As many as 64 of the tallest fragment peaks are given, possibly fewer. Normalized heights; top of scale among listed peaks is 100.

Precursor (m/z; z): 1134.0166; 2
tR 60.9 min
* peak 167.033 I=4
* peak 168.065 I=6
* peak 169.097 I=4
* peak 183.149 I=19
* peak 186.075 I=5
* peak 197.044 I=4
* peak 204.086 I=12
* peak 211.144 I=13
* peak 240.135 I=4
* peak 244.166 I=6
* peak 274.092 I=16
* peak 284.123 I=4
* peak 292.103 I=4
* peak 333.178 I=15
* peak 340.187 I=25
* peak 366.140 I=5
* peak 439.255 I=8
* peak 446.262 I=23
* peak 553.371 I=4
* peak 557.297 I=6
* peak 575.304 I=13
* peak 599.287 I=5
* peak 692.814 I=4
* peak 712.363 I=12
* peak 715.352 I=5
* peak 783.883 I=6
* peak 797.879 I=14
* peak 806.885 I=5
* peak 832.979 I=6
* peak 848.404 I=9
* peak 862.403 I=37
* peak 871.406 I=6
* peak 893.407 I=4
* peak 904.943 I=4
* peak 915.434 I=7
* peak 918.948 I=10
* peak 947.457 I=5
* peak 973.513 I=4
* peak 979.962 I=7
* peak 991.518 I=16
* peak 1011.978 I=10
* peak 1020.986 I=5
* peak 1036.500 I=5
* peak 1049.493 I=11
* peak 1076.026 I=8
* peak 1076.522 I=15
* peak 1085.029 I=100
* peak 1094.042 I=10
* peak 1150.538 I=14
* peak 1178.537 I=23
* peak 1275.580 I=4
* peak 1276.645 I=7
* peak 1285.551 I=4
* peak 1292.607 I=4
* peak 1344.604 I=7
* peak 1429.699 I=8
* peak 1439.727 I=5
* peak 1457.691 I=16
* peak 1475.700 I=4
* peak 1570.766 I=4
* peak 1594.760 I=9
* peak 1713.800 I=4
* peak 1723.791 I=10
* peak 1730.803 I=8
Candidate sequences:
* PIEVC(cam)MYREPS(ph)LHEIGEK [0.99]
Modifications: carbamidomethylation on C5 and phosphorylation on S11; Elemental formula: C95H152N25O33PS2; Mass error: +1.0 ppm; Matched intensity: 70%; Backbone bonds with an ion: 11 of 17; Organism: Mus musculus
Interpreted peaks: 183.149 [a2], 211.144 [b2], 333.178 [y3], 340.187 [b3], 439.255 [b4], 446.262 [y4], 557.297 [y5-H2O], 575.304 [y5], 599.287 [b5], 712.363 [y6], 797.879 [b13-H3PO4 2+], 862.403 [b14-H3PO4 2+], 915.434 [y15-H3PO4 2+], 918.948 [b15-H3PO4 2+], 947.457 [b16-H3PO4 2+], 979.962 [y16-H3PO4 2+], 991.518 [y9-H3PO4], 1011.978 [b17-H3PO4 2+], 1036.500 [y17-H3PO4 2+], 1049.493 [b8], 1085.029 [prec-H3PO4 2+], 1150.538 [a9], 1178.537 [b9], 1275.580 [b10], 1344.604 [b11-H3PO4], 1439.727 [y12-H3PO4], 1457.691 [b12-H3PO4], 1570.766 [y13-H3PO4], 1594.760 [b13-H3PO4], 1723.791 [b14-H3PO4], 1730.803 [y14-H3PO4]

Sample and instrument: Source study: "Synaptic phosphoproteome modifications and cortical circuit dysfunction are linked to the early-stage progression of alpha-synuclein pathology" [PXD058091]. Organism: Mus musculus. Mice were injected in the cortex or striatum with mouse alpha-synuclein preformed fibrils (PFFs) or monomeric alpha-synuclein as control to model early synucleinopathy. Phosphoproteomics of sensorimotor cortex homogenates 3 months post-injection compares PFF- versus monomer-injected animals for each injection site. Experimental condition: strain: C57; material: sensorimotor cortex homogenate; treatment: alpha-synuclein preformed fibrils; time: 3 months post-injection; extract: phosphopeptide enrichment (PolyMAC). Protein digestion was performed with trypsin. Fragmentation by HCD; spectra measured on Orbitrap Fusion Lumos.